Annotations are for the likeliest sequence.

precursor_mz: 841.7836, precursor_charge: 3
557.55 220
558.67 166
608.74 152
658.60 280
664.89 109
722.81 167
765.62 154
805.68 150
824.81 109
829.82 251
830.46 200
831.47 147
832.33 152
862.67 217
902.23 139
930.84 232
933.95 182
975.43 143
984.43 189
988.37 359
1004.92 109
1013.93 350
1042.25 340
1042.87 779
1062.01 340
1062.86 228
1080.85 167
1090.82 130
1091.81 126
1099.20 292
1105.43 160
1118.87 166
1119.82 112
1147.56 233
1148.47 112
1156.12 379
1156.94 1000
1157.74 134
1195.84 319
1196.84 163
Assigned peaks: 557.55 is y5, 608.74 is b12^2, 658.60 is y6, 664.89 is b13^2, 722.81 is b14^2, 805.68 is y7, 862.67 is y8, 933.95 is b17^2, 984.43 is b18^2, 1013.93 is y18^2, 1042.25 is y19^2, 1062.01 is b20^2, 1080.85 is y9, 1118.87 is b21^2, 1156.12 is y21^2, 1195.84 is y10, 1196.84 is y10 isotope
Call: LVDIGPVHGQQALDW[Dioxidation]GFTGVLLR
Estimated probability: 90%
Alternative assignments: none
Modifications: dioxidation on W15; Chemical formula: C115H179N31O33; Calculated monoisotopic mass: 2522.3282 Da; Precursor mass error: +0.3 ppm; Bonds covered: 12 of 22; Protein: NADH dehydrogenase [ubiquinone] iron-sulfur protein 2 (nad7, F2YI96); Protein positions: 206-228; Taxon: Selaginella moellendorffii; Residues the ladder does not order: L1-V2, D3-I4, P6-A12, G19-V20, L22-R23

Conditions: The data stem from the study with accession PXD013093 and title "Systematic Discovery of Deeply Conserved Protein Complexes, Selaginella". Organism of origin: Selaginella moellendorffii. Sample details: run type: fraction series; material: green tissue; extract: native protein extract, size exclusion chromatography; fraction: SEC fraction 06. Peptides were generated by digestion with trypsin. The peptides were measured on Orbitrap Fusion Lumos. The fragment scans are low resolution (about ±0.5 m/z).